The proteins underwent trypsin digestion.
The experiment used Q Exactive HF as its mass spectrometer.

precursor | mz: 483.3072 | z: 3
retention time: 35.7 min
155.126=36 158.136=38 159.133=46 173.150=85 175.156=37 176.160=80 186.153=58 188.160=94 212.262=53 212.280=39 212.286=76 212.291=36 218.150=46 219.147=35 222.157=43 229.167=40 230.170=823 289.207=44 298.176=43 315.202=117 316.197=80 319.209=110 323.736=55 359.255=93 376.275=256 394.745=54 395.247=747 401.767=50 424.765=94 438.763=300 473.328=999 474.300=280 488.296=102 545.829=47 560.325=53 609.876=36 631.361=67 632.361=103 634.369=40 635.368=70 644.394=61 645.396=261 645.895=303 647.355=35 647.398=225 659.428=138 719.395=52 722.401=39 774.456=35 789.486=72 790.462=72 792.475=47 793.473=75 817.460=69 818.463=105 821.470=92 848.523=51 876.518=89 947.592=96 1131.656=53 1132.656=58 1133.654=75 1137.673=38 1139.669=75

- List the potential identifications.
  1) [TMT6plex]-SK[TMT6plex]DSVPK[TMT6plex]: 0.99

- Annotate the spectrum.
  230.170 tag ion; 289.207 a1; 376.275 y1; 395.247 b3++; 438.763 b4++; 473.328 y2; 488.296 b5++; 560.325 K[TMT6plex]DS internal; 659.428 y4; 774.456 y5; 789.486 b3; 848.523 a4; 876.518 b4

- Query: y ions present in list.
  y1, y2, y4 and y5.

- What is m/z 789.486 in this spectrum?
  The m/z 789.486 peak is b3, meaning the first 3 residues (SKD), charge 1+.

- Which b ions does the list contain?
  b3, b4 and b5.